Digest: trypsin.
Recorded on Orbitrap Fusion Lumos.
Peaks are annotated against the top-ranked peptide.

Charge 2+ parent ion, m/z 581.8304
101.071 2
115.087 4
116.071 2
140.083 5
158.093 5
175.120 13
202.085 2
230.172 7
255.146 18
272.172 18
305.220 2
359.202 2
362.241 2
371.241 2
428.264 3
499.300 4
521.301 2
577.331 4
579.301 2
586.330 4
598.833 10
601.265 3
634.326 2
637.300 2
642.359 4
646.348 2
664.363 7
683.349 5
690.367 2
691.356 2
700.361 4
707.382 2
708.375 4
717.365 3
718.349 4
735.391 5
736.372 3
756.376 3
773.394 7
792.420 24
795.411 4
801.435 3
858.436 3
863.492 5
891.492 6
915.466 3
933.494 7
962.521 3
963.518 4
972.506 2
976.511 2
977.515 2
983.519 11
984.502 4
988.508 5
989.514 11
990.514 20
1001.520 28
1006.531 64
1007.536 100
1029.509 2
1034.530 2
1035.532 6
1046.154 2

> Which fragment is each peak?
y1-NH3: 158.093
y1: 175.120
y2-NH3: 255.146
y2: 272.172
b1: 362.241
y3: 371.241
y4: 428.264
y5: 499.300
b3: 577.331
y6: 586.330
b4-H2O: 646.348
b4: 664.363
y7-NH3: 683.349
b5: 735.391
b6: 792.420
y8: 801.435
a7: 863.492
b7: 891.492

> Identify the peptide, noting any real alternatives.
[TMTpro]-GTNSAGVPR [almost certain]